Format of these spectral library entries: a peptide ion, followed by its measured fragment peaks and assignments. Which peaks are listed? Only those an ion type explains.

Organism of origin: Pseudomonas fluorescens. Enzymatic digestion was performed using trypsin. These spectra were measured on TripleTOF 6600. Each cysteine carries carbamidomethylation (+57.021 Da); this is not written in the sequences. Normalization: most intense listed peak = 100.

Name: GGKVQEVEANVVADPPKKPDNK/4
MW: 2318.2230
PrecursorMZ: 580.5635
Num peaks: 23
261.151 8 y2
451.301 7 internal-PPKK
462.267 57 y8++
470.273 10 b5
473.239 12 y4
556.290 13 b11++
599.314 83 b6
654.357 8 y12++
681.348 9 b7-NH3
698.377 39 b7
811.420 20 y15++
826.478 10 y7
827.421 50 b8
898.455 24 b9
906.518 9 y8-NH3
923.529 100 y8
1012.511 22 b10
1038.562 9 y9
1109.607 13 y10
1111.580 13 b11
1208.659 81 y11
1421.771 21 y13
1492.815 15 y14
How sure: 0.99